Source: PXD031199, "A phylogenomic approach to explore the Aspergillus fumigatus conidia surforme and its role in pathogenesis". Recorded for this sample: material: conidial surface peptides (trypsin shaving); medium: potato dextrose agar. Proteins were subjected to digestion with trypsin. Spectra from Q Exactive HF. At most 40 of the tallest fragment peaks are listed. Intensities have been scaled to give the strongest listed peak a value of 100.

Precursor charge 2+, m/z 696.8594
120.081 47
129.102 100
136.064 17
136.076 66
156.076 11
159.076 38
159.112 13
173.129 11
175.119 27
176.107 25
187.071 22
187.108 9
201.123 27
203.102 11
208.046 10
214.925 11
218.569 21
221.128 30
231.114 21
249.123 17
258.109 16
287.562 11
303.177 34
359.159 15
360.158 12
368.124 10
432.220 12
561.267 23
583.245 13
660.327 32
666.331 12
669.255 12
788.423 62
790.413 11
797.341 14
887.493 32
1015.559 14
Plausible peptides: {"FTEQVKVEEQR": "secure, 99%"}
Mods: none
Elemental formula: C60H97N17O21
Monoisotopic mass: 1391.7045 Da
Bonds covered: 9 of 10
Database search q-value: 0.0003
Precursor neutral mass: 1391.704 Da
Residues whose order the peaks leave open: F1-T2
Interpreted peaks: 788.423 y6 | 120.081 Imm-F | 303.177 y2 | 660.327 y5 | 887.493 y7 | 221.128 a2 | 175.119 y1 | 561.267 y4 | 231.114 b2-H2O | 249.123 b2 | 258.109 internal EQ | 1015.559 y8 | 360.158 b3-H2O | 432.220 y3